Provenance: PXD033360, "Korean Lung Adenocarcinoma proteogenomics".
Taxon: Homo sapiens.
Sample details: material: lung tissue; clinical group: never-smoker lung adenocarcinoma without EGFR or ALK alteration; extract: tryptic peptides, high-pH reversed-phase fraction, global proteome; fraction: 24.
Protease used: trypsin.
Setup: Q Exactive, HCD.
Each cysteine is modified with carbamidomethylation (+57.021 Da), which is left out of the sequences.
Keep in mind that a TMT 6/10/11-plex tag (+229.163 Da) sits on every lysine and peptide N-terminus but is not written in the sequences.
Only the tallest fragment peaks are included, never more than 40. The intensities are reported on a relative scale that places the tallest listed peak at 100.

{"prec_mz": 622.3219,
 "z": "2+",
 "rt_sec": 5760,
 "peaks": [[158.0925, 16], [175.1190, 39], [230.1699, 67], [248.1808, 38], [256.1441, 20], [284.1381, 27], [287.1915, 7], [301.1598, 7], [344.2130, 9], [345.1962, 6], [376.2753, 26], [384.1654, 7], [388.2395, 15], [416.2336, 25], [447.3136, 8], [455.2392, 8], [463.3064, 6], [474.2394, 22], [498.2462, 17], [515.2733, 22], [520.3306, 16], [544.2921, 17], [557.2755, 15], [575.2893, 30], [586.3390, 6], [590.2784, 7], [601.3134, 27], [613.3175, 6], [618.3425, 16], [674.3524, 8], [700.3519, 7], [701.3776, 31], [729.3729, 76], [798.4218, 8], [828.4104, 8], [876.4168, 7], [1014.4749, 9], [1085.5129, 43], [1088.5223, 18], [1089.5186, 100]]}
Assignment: GEQGQPWGR - 0.99
Mods: only the fixed ones | Precursor mass error: -1.3 ppm | Backbone bonds with an ion: 6 of 8 | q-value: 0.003 | Protein match: Integrin alpha-M (ITGAM, P11215) | Location: 511-519 | Protein's organism: Homo sapiens | Precursor neutral mass: 1242.629 Da | Order taken from the database: P6-G8
Peak annotations:
y1 +R: 175.12
y4 +PWG: 515.27
y6 +GQ: 700.35
y7 +Q: 828.41
b1 +G: 287.19
b2 +E: 416.23
b3 +Q: 544.29
b4 +G: 601.31
b5 +Q: 729.37
y1-NH3: 158.09
y4-NH3: 498.25
a2: 388.24
a5: 701.38
parent-H2O++: 613.32
cleaved tag: 230.17